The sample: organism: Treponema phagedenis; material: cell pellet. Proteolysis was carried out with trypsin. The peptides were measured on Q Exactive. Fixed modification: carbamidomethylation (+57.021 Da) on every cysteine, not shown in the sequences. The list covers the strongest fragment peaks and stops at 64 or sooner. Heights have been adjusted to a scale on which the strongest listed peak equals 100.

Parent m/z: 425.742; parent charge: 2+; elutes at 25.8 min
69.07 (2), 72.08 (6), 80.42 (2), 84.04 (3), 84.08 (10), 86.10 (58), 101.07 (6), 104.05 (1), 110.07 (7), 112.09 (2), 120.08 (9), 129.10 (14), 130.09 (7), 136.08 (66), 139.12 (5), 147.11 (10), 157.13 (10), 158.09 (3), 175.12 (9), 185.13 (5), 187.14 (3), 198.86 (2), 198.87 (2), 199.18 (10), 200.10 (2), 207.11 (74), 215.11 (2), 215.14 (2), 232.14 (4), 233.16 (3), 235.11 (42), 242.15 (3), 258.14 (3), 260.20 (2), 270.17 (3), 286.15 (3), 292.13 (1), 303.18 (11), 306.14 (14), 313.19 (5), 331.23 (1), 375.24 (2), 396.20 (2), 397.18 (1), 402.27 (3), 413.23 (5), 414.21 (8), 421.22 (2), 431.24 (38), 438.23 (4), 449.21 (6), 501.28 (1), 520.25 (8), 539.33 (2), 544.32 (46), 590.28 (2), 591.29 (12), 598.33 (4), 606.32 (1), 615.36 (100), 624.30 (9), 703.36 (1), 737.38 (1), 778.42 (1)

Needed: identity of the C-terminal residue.
K (lysine).

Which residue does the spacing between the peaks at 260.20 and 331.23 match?
A gap of 71.03 fits alanine (A), residue mass 71.04.

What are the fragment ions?
147.11 = y1 +K | 260.20 = y2 +L | 331.23 = y3 +A | 402.27 = y4 +A | 539.33 = y5 +H | 270.17 = y5²⁺ | 449.21 = b4 | 520.25 = b5 +A | 591.29 = b6 +A | 129.10 = y1-H2O | 130.09 = y1-NH3 | 84.04 = a1 | 421.22 = a4 | 72.08 = imm(V) | 84.08 = imm(K-NH3) | 86.10 = imm(L/I) | 101.07 = imm(Q) | 110.07 = imm(H)

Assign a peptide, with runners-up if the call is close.
[Gln->pyro-Glu]-QTVHAALK
P(correct): 0.95
Probably co-isolated: AYAIQAGR [z=2] - 175.12 = y1 | 232.14 = y2 | 235.11 = b2 | 303.18 = y3 | 306.14 = b3 | 431.24 = y4 | 544.32 = y5 | 615.36 = y6 | 778.42 = y7